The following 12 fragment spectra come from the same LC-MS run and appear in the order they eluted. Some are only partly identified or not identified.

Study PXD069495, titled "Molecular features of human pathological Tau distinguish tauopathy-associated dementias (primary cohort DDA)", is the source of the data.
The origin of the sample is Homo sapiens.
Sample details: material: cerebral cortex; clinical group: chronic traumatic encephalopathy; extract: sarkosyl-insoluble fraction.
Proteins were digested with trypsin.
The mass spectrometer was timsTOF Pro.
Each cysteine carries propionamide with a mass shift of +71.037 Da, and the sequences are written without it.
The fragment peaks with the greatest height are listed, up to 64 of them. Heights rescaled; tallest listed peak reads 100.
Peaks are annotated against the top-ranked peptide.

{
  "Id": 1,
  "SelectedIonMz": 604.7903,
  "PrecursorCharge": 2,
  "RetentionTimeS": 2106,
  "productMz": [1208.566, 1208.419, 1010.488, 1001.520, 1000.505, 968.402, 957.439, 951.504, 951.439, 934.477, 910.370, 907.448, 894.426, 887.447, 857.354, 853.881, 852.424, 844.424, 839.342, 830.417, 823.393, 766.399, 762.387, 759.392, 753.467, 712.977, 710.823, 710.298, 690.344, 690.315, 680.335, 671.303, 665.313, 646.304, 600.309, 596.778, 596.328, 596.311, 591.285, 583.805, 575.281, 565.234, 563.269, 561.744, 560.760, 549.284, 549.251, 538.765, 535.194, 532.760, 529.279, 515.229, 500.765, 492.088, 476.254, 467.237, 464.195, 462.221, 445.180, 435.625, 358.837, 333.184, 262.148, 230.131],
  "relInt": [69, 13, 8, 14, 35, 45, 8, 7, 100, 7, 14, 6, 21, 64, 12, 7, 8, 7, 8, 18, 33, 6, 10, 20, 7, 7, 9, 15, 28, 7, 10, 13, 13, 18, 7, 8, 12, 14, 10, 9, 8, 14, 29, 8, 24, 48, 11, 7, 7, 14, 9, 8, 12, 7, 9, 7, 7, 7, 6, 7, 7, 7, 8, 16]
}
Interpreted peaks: 951.439 y9, 1208.566 prec, 887.447 y9-CH4SO, 823.393 y7, 563.269 y5, 560.760 y10-NH3++, 894.426 y8, 759.392 y7-CH4SO, 646.304 b6, 230.131 a2, 710.298 y6, 333.184 y3, 462.221 y4
First choice: AWGAIM[Oxidation]TEADK
Est. probability: 99%
Monoisotopic mass: 1207.5543 Da
Source protein: Protein kinase C and casein kinase substrate in neurons protein 1 (PACSIN1, Q9BY11)
Species: Homo sapiens
Observed mass: 1207.566 Da
Stretches of unproven order: A1-W2, A9-K11

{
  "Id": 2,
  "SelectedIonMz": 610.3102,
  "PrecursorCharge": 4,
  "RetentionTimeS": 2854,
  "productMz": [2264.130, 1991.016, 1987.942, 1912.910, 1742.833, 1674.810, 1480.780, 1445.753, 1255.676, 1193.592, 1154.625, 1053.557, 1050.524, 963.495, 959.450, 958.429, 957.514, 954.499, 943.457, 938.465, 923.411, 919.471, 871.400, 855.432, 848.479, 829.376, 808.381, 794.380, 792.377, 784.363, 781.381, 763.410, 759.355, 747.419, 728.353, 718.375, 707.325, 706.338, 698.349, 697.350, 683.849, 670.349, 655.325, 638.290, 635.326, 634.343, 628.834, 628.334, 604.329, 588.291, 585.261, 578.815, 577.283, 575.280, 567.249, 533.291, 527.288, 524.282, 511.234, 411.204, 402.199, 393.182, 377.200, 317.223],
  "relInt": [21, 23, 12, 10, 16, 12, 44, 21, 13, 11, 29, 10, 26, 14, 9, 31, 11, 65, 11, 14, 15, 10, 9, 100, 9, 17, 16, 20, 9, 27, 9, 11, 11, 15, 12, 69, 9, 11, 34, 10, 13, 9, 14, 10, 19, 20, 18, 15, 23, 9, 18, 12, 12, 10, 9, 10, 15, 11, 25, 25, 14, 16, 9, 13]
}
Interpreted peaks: 855.432 y8, 718.375 y7, 954.499 y9, 1480.780 y14, 698.349 b7, 958.429 b9, 1154.625 y11, 511.234 int. HLME, 1991.016 y18, 604.329 y6, 2264.130 y21, 585.261 b6, 628.834 y12++ isotope, 829.376 b8, 527.288 y10++, 628.334 y12++, 683.849 y13-NH3++, 317.223 y3, 1255.676 y12, 697.350 y19+++, 1053.557 y10, 533.291 y5, 670.349 a7, 792.377 b15++, 567.249 b6-H2O
First choice: SSSSVHLMEPQTTVVHNATDGIK
Est. probability: 99%
Monoisotopic mass: 2437.1907 Da
Source protein: Isoform 5 of Calcium/calmodulin-dependent protein kinase type II subunit gamma (CAMK2G, Q13555-5)
Species: Homo sapiens
Observed mass: 2437.212 Da
Stretches of unproven order: P10-Q11, T19-D20, G21-K23

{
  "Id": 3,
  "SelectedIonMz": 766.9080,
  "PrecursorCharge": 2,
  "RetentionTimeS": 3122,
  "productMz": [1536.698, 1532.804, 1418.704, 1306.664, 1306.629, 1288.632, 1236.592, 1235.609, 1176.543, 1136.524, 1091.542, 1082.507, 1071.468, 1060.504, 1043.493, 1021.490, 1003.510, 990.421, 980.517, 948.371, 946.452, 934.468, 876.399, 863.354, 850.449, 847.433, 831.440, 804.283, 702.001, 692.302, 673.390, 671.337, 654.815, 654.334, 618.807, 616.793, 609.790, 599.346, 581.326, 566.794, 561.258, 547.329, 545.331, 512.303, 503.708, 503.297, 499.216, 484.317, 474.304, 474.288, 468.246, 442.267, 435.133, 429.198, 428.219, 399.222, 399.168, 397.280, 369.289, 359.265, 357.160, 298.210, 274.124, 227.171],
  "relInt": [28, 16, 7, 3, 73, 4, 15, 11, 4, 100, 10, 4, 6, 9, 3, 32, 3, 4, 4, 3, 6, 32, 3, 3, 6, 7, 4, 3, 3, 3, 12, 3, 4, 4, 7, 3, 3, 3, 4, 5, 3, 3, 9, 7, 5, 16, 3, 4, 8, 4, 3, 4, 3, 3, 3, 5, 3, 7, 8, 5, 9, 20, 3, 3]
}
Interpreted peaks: 1136.524 y10, 1306.629 y12, 1021.490 y9, 934.468 y8, 298.210 b3, 1532.804 prec, 673.390 y6, 1235.609 y11, 545.331 y5, 847.433 y7, 512.303 b5, 397.280 b4, 359.265 y3, 399.222 int. LAVD, 474.288 y4, 1288.632 y12-H2O, 581.326 b6-H2O, 609.790 y11-NH3++, 599.346 b6, 227.171 b2
First choice: ILAVDSSCQADLVK
Est. probability: 99%
Monoisotopic mass: 1531.7916 Da
Source protein: Regulatory-associated protein of mTOR (RPTOR, Q8N122)
Species: Homo sapiens
Observed mass: 1531.801 Da
Stretches of unproven order: L12-K14

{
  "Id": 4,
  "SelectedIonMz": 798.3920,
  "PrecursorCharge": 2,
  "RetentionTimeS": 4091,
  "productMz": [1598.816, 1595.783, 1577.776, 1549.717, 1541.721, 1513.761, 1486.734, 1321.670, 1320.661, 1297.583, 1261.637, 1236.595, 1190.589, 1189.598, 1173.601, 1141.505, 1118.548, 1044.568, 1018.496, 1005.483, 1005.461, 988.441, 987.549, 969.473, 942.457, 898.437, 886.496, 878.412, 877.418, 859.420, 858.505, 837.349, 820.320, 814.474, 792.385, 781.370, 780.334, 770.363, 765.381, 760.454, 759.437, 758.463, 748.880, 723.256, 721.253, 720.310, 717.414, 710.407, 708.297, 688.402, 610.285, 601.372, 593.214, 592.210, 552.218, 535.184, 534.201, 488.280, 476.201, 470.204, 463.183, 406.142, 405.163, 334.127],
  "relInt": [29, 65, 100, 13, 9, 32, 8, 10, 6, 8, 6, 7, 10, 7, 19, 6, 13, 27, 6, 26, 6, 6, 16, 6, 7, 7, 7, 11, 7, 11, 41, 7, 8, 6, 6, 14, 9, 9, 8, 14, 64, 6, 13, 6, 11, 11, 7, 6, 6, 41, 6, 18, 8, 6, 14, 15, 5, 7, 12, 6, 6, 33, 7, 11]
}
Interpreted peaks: 1595.783 prec, 759.437 y7, 688.402 y6, 858.505 y8, 406.142 b3-NH3, 1044.568 y10, 1173.601 y11, 601.372 y5, 987.549 y9, 535.184 b4-NH3, 552.218 b4, 721.253 b6-NH3, 820.320 b7-NH3, 837.349 b7, 405.163 b3-H2O, 488.280 y4, 592.210 b5-NH3, 1320.661 y12, 463.183 int. FEGE, 534.201 b4-H2O
First choice: QM[Oxidation]FEGEVASLEALR
Est. probability: 99%
Monoisotopic mass: 1594.7661 Da
Source protein: Fructosamine-3-kinase (FN3K, Q9H479)
Species: Homo sapiens
Observed mass: 1594.769 Da
Stretches of unproven order: Q1-M2, E11-R14

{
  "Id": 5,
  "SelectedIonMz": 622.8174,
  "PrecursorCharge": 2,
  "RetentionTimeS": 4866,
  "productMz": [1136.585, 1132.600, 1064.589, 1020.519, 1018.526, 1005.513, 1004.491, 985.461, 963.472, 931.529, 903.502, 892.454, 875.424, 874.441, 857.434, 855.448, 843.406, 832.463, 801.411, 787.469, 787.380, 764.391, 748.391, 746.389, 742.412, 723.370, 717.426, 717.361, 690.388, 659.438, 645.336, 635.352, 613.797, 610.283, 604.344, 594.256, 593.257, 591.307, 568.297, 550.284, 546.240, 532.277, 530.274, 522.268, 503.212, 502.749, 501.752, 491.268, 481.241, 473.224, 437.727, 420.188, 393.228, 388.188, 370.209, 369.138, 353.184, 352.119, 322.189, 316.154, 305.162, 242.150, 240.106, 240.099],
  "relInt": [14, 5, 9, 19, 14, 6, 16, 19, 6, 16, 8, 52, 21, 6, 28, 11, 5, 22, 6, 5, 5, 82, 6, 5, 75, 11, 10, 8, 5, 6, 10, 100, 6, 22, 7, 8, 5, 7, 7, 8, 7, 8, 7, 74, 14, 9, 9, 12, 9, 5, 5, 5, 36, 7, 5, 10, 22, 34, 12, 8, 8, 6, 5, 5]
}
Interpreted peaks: 635.352 y5, 764.391 y6, 522.268 y4, 892.454 y7, 393.228 y3, 610.283 b5, 353.184 b3, 875.424 y7-NH3, 1020.519 y8, 322.189 y2, 723.370 b6, 501.752 y8-H2O++, 481.241 b4, 305.162 y2-NH3, 874.441 y7-H2O, 242.150 int. LQ, 746.389 y6-H2O, 370.209 int. LQQ, 593.257 b5-NH3, 437.727 y7-H2O++
First choice: [Gln->pyro-Glu]-QLQQELEAFR
Est. probability: 99%
Monoisotopic mass: 1243.6197 Da
Source protein: Tyrosine-protein phosphatase non-receptor type 23 (PTPN23, Q9H3S7)
Species: Homo sapiens
Observed mass: 1243.620 Da
Stretches of unproven order: Q1-L2, F9-R10

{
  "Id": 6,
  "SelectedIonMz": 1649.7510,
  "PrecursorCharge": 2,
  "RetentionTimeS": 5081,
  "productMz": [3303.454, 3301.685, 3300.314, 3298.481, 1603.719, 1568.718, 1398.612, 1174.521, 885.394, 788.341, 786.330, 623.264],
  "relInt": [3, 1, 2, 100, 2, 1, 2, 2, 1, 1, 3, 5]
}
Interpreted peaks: 3298.481 prec, 623.264 y5, 786.330 y6, 1398.612 y11, 1174.521 b11, 885.394 y7, 1568.718 y13
First choice: VAEDLESEGLMAEEVQAVQQQEVYGM[Oxidation]M[Oxidation]PR
Est. probability: 60%
Observed mass: 3297.487 Da

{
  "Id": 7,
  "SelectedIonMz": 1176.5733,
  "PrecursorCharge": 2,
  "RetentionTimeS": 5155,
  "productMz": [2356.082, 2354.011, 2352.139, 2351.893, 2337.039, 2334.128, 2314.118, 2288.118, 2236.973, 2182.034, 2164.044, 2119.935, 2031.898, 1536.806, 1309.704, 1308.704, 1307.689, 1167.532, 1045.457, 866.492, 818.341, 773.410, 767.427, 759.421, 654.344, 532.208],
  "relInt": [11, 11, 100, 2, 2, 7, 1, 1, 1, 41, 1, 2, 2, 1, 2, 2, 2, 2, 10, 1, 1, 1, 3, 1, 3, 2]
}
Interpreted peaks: 2352.139 prec, 2182.034 y20, 1045.457 b10, 767.427 y7, 654.344 y6, 1307.689 y12, 2164.044 y20-H2O, 866.492 y8
First choice: AVPTGDM[Oxidation]EDLPCGLVLSSIGYK
Est. probability: 60%
Observed mass: 2351.132 Da

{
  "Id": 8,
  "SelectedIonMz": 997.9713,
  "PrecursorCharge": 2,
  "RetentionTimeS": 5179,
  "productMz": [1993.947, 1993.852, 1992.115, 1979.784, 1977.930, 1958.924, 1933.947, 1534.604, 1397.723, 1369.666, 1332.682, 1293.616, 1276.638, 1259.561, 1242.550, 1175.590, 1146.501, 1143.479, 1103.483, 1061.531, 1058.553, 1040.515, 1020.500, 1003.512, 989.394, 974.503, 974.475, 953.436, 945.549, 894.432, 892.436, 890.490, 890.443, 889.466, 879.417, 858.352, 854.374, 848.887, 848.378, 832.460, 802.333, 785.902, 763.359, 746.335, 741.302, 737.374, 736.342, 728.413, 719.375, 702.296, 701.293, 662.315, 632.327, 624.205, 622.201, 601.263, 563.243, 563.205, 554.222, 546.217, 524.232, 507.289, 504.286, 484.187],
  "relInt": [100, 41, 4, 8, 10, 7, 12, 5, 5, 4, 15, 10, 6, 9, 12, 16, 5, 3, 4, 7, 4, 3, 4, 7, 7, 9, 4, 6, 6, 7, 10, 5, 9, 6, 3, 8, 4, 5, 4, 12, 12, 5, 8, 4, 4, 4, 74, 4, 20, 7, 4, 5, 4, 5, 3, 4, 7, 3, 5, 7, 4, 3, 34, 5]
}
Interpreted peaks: 504.286 y4, 719.375 y6, 1175.590 y10, 802.333 b7-H2O, 832.460 y7, 1276.638 y11, 945.549 y8, 554.222 b5-H2O, 701.293 b6-H2O
First choice: SYFSSFTDDIISQPM[Oxidation]LK
Est. probability: 90%
Monoisotopic mass: 1993.9343 Da
Observed mass: 1993.928 Da
Stretches of unproven order: S1-F6, S12-Q13, P14-K17

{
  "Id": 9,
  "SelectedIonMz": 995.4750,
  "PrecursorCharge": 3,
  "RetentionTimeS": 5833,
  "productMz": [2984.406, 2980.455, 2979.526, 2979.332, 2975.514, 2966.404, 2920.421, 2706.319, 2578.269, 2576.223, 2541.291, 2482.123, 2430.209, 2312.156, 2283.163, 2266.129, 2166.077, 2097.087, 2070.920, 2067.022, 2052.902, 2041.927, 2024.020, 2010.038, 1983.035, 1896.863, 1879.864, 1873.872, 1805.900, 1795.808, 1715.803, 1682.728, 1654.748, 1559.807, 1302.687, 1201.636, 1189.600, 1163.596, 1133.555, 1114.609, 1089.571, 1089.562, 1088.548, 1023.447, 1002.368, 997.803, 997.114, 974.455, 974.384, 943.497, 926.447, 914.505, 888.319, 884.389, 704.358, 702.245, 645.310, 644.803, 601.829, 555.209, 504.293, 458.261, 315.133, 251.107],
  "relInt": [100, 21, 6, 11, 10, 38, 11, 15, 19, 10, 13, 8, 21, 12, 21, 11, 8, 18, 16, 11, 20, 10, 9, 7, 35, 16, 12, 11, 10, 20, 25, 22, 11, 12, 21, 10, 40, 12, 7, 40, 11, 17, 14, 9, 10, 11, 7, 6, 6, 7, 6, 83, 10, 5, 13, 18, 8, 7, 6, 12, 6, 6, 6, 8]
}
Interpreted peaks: 2984.406 prec, 914.505 y9, 1189.600 y11, 1983.035 y18, 1682.728 b13, 1302.687 y12, 2283.163 y20, 2430.209 y21, 1795.808 b14, 2052.902 b16-H2O, 2097.087 y19, 702.245 b5, 2070.920 b16, 1896.863 b15, 2706.319 y23, 1088.548 y10, 555.209 b4, 2266.129 y20-NH3, 888.319 b6, 1002.368 b7, 251.107 a2, 2482.123 b20, 943.497 y17++
First choice: DYEFM[Oxidation]WNPHLGYILTCPSNLGTGLR
Est. probability: 90%
Monoisotopic mass: 2983.3997 Da
Source protein: Creatine kinase B-type (CKB, P12277)
Species: Homo sapiens
Observed mass: 2983.403 Da
Stretches of unproven order: D1-Y2, E3-F4, H9-I13, P17-L20, G21-R25

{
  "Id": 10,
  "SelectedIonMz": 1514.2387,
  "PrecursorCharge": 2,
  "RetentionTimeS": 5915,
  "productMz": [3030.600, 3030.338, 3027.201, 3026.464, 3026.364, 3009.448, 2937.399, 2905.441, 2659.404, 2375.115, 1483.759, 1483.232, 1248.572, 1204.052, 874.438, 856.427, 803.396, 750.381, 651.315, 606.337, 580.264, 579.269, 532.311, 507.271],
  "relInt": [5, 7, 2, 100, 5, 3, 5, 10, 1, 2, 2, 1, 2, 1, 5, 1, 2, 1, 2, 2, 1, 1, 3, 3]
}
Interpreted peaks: 874.438 b9, 651.315 y7, 803.396 b8, 750.381 y8, 856.427 b9-H2O
First choice: VSM[Oxidation]ELGGLAPFIVFDSANVDQAVAGAM[Oxidation]ASK
Est. probability: 60%
Observed mass: 3026.463 Da

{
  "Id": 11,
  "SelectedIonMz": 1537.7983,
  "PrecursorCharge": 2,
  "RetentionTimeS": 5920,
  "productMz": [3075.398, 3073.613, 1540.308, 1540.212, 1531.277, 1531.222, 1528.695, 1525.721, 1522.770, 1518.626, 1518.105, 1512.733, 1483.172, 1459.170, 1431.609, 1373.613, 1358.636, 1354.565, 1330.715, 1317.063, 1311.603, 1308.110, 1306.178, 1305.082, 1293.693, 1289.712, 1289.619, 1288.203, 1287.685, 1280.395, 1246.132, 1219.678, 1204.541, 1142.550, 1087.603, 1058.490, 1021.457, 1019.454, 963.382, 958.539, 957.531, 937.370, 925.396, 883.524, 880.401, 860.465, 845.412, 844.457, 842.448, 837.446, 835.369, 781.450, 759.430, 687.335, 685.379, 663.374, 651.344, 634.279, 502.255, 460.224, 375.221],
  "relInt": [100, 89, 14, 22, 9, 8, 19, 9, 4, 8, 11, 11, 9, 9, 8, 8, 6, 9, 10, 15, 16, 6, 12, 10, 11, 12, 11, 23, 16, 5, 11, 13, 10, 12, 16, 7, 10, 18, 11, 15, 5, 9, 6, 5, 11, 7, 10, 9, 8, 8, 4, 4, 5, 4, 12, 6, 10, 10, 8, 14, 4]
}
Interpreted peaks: 1287.685 y11, 1087.603 b10-H2O, 958.539 b9, 1289.712 b12, 1330.715 y24++, 502.255 b5, 957.531 y8
First choice: TAELSPFIVFIAPTDQGTQTEALQQLQK
Est. probability: 60%
Observed mass: 3073.582 Da

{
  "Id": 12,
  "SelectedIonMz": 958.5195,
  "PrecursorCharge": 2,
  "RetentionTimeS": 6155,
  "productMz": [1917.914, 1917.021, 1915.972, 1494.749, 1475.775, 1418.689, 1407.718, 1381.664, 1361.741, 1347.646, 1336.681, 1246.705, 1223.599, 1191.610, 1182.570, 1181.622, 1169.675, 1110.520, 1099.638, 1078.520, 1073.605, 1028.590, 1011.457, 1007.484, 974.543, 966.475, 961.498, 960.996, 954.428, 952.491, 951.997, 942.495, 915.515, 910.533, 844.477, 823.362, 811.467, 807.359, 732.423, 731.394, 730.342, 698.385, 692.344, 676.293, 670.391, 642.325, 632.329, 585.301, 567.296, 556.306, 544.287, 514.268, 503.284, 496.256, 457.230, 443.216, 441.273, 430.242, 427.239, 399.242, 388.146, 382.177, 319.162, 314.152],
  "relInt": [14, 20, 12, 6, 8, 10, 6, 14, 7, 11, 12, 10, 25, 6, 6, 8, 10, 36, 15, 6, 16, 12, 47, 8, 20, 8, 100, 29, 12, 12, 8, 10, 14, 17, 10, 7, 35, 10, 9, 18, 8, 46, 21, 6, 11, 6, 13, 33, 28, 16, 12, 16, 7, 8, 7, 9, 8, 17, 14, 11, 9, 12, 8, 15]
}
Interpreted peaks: 974.543 y8, 556.306 b5, 1073.605 y9, 1169.675 y10-NH3, 942.495 b8, 443.216 b4, 732.423 y6, 730.342 b6
First choice: VVDELCLVELTEEILK
Est. probability: 90%
Monoisotopic mass: 1915.0224 Da
Source protein: Rap guanine nucleotide exchange factor 1 (RAPGEF1, Q13905)
Species: Homo sapiens
Observed mass: 1915.024 Da
Stretches of unproven order: V1-E4, E9-L10, T11-K16